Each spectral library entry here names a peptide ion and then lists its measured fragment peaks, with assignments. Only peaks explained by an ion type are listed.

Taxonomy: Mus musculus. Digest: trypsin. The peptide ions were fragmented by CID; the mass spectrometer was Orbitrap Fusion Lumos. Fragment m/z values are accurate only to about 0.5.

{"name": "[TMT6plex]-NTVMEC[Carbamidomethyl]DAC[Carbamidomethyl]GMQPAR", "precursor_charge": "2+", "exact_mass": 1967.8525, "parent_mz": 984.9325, "productMz": [344.21, 445.30, 544.32, 545.34, 659.38, 675.33, 676.32, 804.44, 805.35, 890.40, 964.48, 1062.46, 1079.47, 1080.48, 1150.59, 1151.49, 1165.44, 1294.52, 1425.56, 1626.63], "relInt": [13, 22, 26, 9, 14, 20, 11, 28, 17, 100, 16, 10, 86, 73, 16, 14, 24, 17, 25, 33], "assignment": ["b1", "b2", "b3", "b3 isotope", "y6", "b4", "b4 isotope", "b5", "b5 isotope", "y8", "b6", "b7-NH3", "b7", "b7 isotope", "b8", "b8 isotope", "y10", "y11", "y12", "b12"]}
Assignment confidence: confident

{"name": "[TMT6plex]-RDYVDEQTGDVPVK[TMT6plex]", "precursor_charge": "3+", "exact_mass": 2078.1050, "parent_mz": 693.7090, "productMz": [286.78, 376.27, 439.86, 475.37, 501.21, 504.35, 554.33, 568.23, 572.38, 573.35, 618.82, 653.53, 671.47, 672.47, 704.93, 754.51, 763.41, 786.47, 787.41, 843.47, 844.47, 878.41, 944.52, 1201.61, 1202.52, 1408.59, 1507.68, 1508.62], "relInt": [6, 12, 40, 7, 5, 6, 5, 9, 78, 13, 9, 3, 25, 10, 100, 63, 3, 5, 3, 8, 3, 5, 4, 7, 4, 3, 5, 3], "assignment": ["y3++", "y1", "b5++", "y2", "b2", "b6++", "y3-H2O", "b7++", "y3", "y3 isotope", "b8++", "y4-H2O", "y4", "y4 isotope", "b10++", "b11++", "b4", "y5", "y5 isotope", "y6", "y6 isotope", "b5", "y7", "y9", "y9 isotope", "b10", "b11", "b11 isotope"]}
Assignment confidence: confident